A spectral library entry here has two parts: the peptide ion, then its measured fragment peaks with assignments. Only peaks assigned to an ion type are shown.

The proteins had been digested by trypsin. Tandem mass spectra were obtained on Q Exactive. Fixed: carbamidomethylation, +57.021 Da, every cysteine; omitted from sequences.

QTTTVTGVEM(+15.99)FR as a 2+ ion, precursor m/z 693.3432
175.119 : 7358 = y1
212.103 : 2849 = b2-H2O
213.087 : 1987 = b2-NH3
230.113 : 3545 = b2
313.150 : 839 = b3-H2O
414.198 : 1586 = b4-H2O
415.181 : 544 = b4-NH3
513.268 : 536 = b5-H2O
598.268 : 1072 = y4
684.328 : 1752 = precursor-H2O^2
690.358 : 3640 = y6-CH4SO
754.355 : 4460 = y6
791.405 : 10000 = y7-CH4SO
855.401 : 9600 = y7
890.474 : 2979 = y8-CH4SO
954.469 : 2734 = y8
991.523 : 2549 = y9-CH4SO
1055.521 : 2380 = y9
1092.567 : 4666 = y10-CH4SO
1156.567 : 2817 = y10
P(correct): 99%